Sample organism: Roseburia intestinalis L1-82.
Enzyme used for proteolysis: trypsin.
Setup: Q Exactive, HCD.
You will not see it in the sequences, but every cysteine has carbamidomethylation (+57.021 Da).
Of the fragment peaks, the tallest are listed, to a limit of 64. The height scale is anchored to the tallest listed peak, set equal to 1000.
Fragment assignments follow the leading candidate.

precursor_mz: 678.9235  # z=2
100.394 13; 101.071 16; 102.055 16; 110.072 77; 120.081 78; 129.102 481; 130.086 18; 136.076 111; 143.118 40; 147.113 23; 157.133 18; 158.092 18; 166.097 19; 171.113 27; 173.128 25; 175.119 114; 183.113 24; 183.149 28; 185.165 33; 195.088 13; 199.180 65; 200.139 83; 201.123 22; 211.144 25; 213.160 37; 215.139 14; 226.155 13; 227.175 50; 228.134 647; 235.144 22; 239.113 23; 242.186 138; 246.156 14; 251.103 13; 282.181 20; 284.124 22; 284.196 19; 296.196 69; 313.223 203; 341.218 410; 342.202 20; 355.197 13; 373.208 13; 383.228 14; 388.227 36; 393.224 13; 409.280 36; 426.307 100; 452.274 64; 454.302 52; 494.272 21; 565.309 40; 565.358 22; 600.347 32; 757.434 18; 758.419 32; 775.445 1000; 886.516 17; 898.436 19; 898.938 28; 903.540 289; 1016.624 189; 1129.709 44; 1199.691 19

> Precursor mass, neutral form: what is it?
Neutral mass: 1355.832 Da; formula: (m/z − 1.00728) × 2.

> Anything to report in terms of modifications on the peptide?
No modification to report.

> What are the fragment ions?
  175.119 y(1)
  246.156 y(2)
  393.224 y(3)
  494.272 y(4)
  565.309 y(5)
  775.445 y(7)
  388.227 y(7)++
  903.540 y(8)
  452.274 y(8)++
  1016.624 y(9)
  1129.709 y(10)
  565.358 y(10)++
  228.134 b(3)
  341.218 b(4)
  454.302 b(5)
  158.092 y(1)-NH3
  757.434 y(7)-H2O
  758.419 y(7)-NH3
  886.516 y(8)-NH3
  200.139 a(3)
  313.223 a(4)
  426.307 a(5)
  143.118 internal-GI-CO
  171.113 internal-GI
  183.149 internal-PL-CO
  199.180 internal-IL-CO
  211.144 internal-PL
  226.155 internal-KP
  227.175 internal-IL
  242.186 internal-LK
  282.181 internal-PLA
  284.196 internal-GIL
  383.228 internal-PLAT
  120.081 F immonium

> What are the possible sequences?
* GGILLKPLATFAR (99%)

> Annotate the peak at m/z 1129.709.
The peak at m/z 1129.709 comes from y(10), that is, the last 10 residues (LLKPLATFAR), charge 1+.

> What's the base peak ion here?
What appears at m/z 775.445 is y(7), namely the last 7 residues (PLATFAR), charge 1+.